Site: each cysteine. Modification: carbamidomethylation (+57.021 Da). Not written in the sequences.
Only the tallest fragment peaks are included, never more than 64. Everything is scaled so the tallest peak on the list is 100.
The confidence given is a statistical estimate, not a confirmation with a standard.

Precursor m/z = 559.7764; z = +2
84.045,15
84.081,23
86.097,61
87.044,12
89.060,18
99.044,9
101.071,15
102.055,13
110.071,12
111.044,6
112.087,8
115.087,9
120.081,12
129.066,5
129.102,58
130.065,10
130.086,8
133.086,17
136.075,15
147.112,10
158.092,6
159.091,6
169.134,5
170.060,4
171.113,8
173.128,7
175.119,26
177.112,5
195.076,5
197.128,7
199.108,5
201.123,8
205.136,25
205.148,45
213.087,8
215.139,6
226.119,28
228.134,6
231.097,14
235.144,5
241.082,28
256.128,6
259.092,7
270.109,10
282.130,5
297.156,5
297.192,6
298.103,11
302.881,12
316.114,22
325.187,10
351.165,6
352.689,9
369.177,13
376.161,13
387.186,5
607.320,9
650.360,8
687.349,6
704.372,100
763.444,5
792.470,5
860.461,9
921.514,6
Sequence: EEGVPTLW(+31.99)R - 90%
Mods: dioxidation on W8; Chemical formula: C49H75N13O17; Calculated mass: 1117.5404 Da; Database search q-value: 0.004; Protein match: Mitochondrial 2-oxoglutarate/malate carrier protein (Slc25a11, Q9CR62); Location: 174-182; Species: Mus musculus; Observed mass: 1117.538 Da; Residues the ladder does not order: T6-W8
Fragment ions: Imm-E-18 (84.045); Imm-L/I (86.097); a1 (102.055); Imm-R-17 (112.087); y1-17 (158.092); Imm-W (159.091); y1 (175.119); a2 (231.097); b2-18 (241.082); b2 (259.092); b3-18 (298.103); b3 (316.114); y5^2 (352.689); y2-17 (376.161); y4 (607.320); y5-17 (687.349); y5 (704.372); y7 (860.461)

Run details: The specimen is from Mus musculus. Experimental condition: genotype: wild type; treatment: IgG control pull-down. The enzyme used for digestion was trypsin. Spectra were acquired by HCD fragmentation; the instrument was Q Exactive.